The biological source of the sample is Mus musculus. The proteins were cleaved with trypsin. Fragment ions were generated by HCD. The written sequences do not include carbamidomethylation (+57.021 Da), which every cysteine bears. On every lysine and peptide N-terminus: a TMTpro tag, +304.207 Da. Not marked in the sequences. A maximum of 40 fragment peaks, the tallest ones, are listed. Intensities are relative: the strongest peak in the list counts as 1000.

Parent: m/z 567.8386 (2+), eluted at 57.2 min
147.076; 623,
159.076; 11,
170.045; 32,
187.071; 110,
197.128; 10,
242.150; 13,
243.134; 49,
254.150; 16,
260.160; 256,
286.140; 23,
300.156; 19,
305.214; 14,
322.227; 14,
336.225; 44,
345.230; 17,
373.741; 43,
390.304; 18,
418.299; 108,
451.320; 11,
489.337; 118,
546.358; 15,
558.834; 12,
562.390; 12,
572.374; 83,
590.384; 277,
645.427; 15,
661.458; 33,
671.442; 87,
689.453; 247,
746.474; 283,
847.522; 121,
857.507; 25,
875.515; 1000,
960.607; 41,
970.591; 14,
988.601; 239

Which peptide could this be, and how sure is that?
LATVGELQ, probability 99%

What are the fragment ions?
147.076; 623 y_1,
159.076; 11 internal-GE-CO,
170.045; 32 n/a,
187.071; 110 internal-GE,
197.128; 10 n/a,
242.150; 13 y_2-H2O,
243.134; 49 y_2-NH3,
254.150; 16 n/a,
260.160; 256 y_2,
286.140; 23 internal-VGE,
300.156; 19 internal-GEL,
305.214; 14 tag ion,
322.227; 14 n/a,
336.225; 44 n/a,
345.230; 17 n/a,
373.741; 43 n/a,
390.304; 18 a_1,
418.299; 108 b_1,
451.320; 11 n/a,
489.337; 118 b_2,
546.358; 15 n/a,
558.834; 12 prec-H2O 2+,
562.390; 12 a_3,
572.374; 83 b_3-H2O,
590.384; 277 b_3,
645.427; 15 n/a,
661.458; 33 a_4,
671.442; 87 b_4-H2O,
689.453; 247 b_4,
746.474; 283 b_5,
847.522; 121 a_6,
857.507; 25 b_6-H2O,
875.515; 1000 b_6,
960.607; 41 a_7,
970.591; 14 b_7-H2O,
988.601; 239 b_7